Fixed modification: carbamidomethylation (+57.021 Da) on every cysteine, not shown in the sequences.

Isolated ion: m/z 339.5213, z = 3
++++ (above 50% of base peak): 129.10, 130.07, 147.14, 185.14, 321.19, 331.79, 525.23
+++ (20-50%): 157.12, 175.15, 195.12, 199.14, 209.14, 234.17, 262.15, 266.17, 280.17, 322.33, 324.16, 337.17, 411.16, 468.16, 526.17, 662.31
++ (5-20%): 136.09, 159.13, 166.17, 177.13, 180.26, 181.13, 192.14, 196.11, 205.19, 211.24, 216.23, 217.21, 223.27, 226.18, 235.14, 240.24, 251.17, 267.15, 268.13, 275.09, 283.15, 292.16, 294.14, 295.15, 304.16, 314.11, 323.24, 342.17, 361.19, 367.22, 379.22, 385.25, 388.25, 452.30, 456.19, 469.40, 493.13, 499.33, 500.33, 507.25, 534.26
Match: VIAAHGFSSK (0.99)
PTMs: none | Calculated monoisotopic mass: 1015.5451 Da | Explained intensity: 45% | Backbone bonds with an ion: 7 of 9 | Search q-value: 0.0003 | From protein: UDP-GalNAc:beta-1,3-N-acetylgalactosaminyltransferase 1 (B3GALNT1, O75752) | Order not fixed by the main ion series: V1-A3
Annotation: 147.14 y1 +K | 234.17 y2 +S | 321.19 y3 +S | 468.16 y4 +F | 525.23 y5 +G | 662.31 y6 +H | 331.79 y6^2 | 367.22 y7^2 +A | 129.10 y1-H2O | 304.16 y3-NH3 | 195.12 b2-H2O | 337.17 b4-H2O | 185.14 a2 | 266.17 b3-H2O or b6-H2O^2

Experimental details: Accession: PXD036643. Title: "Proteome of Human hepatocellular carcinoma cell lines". The sample originates from Homo sapiens. Sample conditions: run type: fraction series; strain: HCCLM3; material: cultured cells; health: hepatocellular carcinoma; medium: DMEM with 10% fetal bovine serum; extract: whole-cell lysate tryptic peptides, high-pH reversed-phase fractionated; fraction: 5. Proteins were digested with trypsin. Fragmentation by HCD; spectra measured on Q Exactive HF. MS2 resolution: low (0.5 m/z tolerance).